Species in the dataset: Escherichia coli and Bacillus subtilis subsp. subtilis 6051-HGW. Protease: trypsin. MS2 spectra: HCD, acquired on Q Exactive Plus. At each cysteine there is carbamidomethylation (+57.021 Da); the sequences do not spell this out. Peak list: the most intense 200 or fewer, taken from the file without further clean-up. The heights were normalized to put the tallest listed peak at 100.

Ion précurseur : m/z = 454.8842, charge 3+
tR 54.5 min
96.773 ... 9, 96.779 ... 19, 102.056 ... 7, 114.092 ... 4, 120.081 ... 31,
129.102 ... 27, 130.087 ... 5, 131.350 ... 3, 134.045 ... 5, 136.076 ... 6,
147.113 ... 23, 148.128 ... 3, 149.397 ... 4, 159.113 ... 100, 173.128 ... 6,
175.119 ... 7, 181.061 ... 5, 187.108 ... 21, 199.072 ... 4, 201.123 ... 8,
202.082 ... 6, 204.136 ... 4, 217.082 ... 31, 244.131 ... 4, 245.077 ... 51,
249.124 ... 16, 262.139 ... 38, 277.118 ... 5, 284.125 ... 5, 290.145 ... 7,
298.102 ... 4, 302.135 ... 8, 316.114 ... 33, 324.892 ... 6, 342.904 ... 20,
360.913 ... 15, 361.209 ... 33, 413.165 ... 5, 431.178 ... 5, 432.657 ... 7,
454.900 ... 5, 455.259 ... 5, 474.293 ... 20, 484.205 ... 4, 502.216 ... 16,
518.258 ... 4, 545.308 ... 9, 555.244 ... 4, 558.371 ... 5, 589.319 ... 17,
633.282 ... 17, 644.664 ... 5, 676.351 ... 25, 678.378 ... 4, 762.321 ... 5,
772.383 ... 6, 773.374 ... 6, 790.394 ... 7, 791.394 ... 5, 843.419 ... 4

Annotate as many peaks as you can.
{"147.113": "y1 +K", "262.139": "y2 +D", "361.209": "y3 +V", "474.293": "y4 +I", "589.319": "y5 +D", "676.351": "y6 +S", "790.394": "y7 +N", "187.108": "b2 +SV", "302.135": "b3 +D", "431.178": "b4 +E", "502.216": "b5 +A", "129.102": "y1-H2O", "130.087": "y1-NH3", "244.131": "y2-H2O", "772.383": "y7-H2O", "773.374": "y7-NH3", "843.419": "y8-H2O", "284.125": "b3-H2O", "413.165": "b4-H2O", "484.205": "b5-H2O", "555.244": "b6-H2O", "159.113": "a2", "202.082": "int(NS)", "217.082": "int(DE-CO)", "245.077": "int(DE)", "298.102": "int(DEA-H2O)", "316.114": "int(DEA)", "102.056": "E immonium", "791.394": "y7 iso1"}

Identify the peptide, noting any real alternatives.
* SVDEAANSDIVDK 99%

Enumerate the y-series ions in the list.
y1, y2, y3, y4, y5, y6 and y7.

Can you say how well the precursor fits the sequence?
We calculate m/z 454.8843, so the error is -0.2 ppm.